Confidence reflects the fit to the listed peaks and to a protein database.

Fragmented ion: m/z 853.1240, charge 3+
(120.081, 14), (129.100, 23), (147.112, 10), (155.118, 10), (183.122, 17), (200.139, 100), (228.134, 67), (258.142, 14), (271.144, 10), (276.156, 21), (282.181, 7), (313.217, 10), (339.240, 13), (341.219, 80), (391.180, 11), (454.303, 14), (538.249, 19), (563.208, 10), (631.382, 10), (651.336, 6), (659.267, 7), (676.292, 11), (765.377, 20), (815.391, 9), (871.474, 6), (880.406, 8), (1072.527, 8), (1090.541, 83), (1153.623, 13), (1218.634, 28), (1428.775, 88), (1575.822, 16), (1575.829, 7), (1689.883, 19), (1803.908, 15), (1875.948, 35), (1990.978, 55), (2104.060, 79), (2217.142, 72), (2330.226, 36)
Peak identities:
- y1, 147.112
- y2, 276.156
- y3, 391.180
- y4, 538.249
- y5, 651.336
- y6, 765.377
- y7, 880.406
- y9, 1090.541
- y10, 1218.634
- y12, 1428.775
- y13, 1575.829
- y14, 1689.883
- y16, 1875.948
- y17, 1990.978
- y18, 2104.060
- y19, 2217.142
- y20, 2330.226
- b2, 228.134
- b3, 341.219
- b4, 454.303
- y2-H2O, 258.142
- y9-H2O, 1072.527
- a2, 200.139
- PIK internal, 339.240
- imm F, 120.081
Interpretation: NLLLLDADNFPIKPLDNIFDEK, near certain
Modified residues: none
Chemical formula: C118H185N27O36
Backbone bonds with an ion: 17 of 21
Residues the ladder does not order: N1-L2, A7-D8, P11-I12, P14-L15

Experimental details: The protease used was trypsin.